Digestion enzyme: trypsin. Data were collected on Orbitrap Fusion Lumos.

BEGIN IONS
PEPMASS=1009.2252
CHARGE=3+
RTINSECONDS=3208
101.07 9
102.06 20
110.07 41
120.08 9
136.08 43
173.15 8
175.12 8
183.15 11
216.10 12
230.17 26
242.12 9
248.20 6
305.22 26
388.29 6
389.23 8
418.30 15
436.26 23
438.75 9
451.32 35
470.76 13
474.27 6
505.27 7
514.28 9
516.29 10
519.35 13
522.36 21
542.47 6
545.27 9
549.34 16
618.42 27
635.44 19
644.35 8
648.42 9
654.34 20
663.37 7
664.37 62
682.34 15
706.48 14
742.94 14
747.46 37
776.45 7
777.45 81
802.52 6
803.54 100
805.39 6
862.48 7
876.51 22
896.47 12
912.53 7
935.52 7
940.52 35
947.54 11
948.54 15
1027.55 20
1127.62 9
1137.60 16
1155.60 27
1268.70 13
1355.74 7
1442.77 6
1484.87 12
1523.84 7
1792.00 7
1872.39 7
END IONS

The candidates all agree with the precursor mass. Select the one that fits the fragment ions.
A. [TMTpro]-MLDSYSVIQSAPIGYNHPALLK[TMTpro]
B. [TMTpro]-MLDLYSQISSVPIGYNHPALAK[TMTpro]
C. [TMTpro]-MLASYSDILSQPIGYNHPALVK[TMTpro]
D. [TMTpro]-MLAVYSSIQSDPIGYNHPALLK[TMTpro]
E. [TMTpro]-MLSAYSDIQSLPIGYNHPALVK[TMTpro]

Candidate B: [TMTpro]-MLDLYSQISSVPIGYNHPALAK[TMTpro]. Ion types: b and y; matched: 4 for A, 17 for B, 3 for C, 3 for D and 3 for E.

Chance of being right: 90%
Assignments: 101.07 [imm. Q] | 110.07 [imm. H] | 136.08 [imm. Y] | 216.10 [int SQ] | 305.22 [intact tag] | 436.26 [b1] | 451.32 [y1] | 522.36 [y2] | 545.27 [int PIGYN] | 549.34 [b2] | 618.42 [y3-NH3] | 635.44 [y3] | 664.37 [b3] | 682.34 [int PIGYNH] | 706.48 [y4] | 742.94 [y11++] | 777.45 [b4] | 803.54 [y5] | 912.53 [a5] | 940.52 [b5] | 1027.55 [b6] | 1127.62 [a7] | 1137.60 [b7-H2O] | 1155.60 [b7] | 1268.70 [b8] | 1355.74 [b9] | 1442.77 [b10] | 1484.87 [y11] | 1523.84 [b11-H2O]